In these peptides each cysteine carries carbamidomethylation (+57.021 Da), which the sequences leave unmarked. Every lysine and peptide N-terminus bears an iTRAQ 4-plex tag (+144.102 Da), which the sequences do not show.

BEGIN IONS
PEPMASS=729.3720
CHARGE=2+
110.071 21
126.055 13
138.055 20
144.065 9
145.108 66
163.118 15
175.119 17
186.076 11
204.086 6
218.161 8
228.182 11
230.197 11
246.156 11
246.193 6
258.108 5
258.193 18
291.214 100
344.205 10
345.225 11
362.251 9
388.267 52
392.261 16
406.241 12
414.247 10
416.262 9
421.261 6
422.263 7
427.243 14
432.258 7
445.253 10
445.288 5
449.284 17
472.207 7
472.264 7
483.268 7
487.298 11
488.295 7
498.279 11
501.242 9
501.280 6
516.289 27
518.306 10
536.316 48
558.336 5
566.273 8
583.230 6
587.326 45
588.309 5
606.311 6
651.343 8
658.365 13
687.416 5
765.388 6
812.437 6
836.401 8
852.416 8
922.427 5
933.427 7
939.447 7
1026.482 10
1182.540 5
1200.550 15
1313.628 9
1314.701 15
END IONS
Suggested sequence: LSSSSSNDSGTK - confident, 99%
Modifications: only the fixed ones
Elemental formula: C52[13C]6H100N16[15N]2O25
Theoretical neutral mass: 1456.7249 Da
Error: +3.1 ppm
Explained intensity: 44%
Backbone bonds with an ion: 11 of 11
From protein: AHNAK nucleoprotein (Ahnak, E9Q616)
Residues: 5628-5639
Species: Mus musculus
Peak annotations:
- 145.11: whole tag
- 230.20: a1
- 258.19: b1
- 291.21: y1
- 345.23: b2
- 392.26: y2
- 414.25: b3-H2O
- 432.26: b3
- 449.28: y3
- 501.28: b4-H2O
- 518.31: y4-H2O
- 536.32: y4
- 588.31: b5-H2O
- 651.34: y5
- 765.39: y6
- 852.42: y7
- 922.43: b8
- 939.45: y8
- 1026.48: y9
- 1182.54: y11-H2O
- 1200.55: y11

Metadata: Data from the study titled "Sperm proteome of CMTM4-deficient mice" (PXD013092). In terms of species, the sample is from Mus musculus. Conditions of this sample: material: sperm; itraq mix: Cmtm4 knockout and wild type. The peptides result from digestion with trypsin. The data come from Q Exactive.